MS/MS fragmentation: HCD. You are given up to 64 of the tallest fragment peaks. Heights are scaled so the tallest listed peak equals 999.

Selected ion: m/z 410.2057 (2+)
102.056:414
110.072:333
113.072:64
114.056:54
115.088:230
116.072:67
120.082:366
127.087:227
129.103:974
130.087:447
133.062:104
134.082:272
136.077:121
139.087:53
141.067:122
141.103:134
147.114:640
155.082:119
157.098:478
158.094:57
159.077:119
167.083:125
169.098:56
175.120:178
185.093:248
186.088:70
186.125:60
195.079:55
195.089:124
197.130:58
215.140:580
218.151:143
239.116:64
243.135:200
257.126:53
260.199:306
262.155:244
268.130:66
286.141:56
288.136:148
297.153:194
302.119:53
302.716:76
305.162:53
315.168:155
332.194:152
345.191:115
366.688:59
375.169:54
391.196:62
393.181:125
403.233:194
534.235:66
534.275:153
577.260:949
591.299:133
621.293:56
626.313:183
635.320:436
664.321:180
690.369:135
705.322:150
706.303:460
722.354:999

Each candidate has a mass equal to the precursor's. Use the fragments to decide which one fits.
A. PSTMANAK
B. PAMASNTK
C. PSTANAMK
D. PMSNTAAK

PSTMANAK (A).

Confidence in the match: 99%
Peaks accounted for: y_1-H2O+ (129.10), y_1-NH3+ (130.09), y_1+ (147.11), a_2+ (157.10), b_2-H2O+ (167.08), b_2+ (185.09), y_2+ (218.15), internal ANA (257.13), b_3-H2O+ (268.13), b_3+ (286.14), y_3-NH3+ (315.17), y_3+ (332.19), y_4+ (403.23), y_5+ (534.28), y_6+ (635.32), y_7-NH3+ (705.32), y_7+ (722.35)